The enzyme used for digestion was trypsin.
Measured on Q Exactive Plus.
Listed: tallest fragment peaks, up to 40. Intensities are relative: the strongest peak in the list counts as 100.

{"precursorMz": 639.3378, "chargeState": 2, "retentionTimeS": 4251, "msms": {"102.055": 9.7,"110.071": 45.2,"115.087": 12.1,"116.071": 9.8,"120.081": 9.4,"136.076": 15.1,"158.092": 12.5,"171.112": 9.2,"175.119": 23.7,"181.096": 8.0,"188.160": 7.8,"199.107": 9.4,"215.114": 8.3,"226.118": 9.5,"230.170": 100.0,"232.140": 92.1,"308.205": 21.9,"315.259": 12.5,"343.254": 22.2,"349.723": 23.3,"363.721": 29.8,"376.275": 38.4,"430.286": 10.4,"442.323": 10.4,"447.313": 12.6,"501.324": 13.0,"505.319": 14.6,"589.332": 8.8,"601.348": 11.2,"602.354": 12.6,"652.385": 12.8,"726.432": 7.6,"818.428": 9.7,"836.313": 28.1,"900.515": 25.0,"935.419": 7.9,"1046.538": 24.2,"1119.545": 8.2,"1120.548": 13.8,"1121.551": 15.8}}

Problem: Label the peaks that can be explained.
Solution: 175.12: y1, 232.14: y2, 935.42: y8, 343.25: b1, 442.32: b2, 602.35: b3, 818.43: b5, 1046.54: b7, 158.09: y1-NH3, 215.11: y2-NH3, 315.26: a1, 102.06: imm. E, 230.17: intact tag

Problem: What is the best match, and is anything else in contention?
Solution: [TMT6plex]-LVC[Carbamidomethyl]SELN[Deamidated]GR
Match confidence: very strong